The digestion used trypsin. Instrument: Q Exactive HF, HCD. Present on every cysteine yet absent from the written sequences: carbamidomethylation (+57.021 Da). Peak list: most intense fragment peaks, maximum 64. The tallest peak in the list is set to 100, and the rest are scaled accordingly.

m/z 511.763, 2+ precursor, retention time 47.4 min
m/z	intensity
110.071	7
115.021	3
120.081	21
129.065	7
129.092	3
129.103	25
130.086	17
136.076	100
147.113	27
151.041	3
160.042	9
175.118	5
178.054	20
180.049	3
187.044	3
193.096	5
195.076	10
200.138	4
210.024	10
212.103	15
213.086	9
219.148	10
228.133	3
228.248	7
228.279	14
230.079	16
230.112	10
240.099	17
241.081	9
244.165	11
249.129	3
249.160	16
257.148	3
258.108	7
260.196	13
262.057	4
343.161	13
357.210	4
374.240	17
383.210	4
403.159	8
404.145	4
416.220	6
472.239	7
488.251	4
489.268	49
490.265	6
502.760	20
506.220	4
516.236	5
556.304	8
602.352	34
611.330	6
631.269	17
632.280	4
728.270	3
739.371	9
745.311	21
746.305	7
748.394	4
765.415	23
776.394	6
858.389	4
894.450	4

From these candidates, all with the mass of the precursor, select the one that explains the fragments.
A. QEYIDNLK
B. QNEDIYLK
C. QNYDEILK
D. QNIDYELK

(A)
For the b and y ions, the match counts are 9 for A, 3 for B, 3 for C and 3 for D.

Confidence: 99%
Explained peaks: 136.076 Imm-Y, 489.268 y4, 602.352 y5, 147.113 y1, 129.103 y1-H2O, 765.415 y6, 745.311 b6-H2O, 502.760 precursor-H2O 2+, 374.240 y3, 631.269 b5-H2O, 240.099 b2-H2O, 130.086 y1-NH3, 230.079 DN internal, 343.161 IDN internal, 260.196 y2, 230.112 a2, 241.081 b2-NH3, 403.159 b3-H2O, 746.305 b6-NH3, 258.108 b2, 472.239 y4-NH3, 357.210 y3-NH3, 383.210 y6 2+, 200.138 NL-CO internal, 894.450 y7, 404.145 b3-NH3, 748.394 y6-NH3, 228.133 NL internal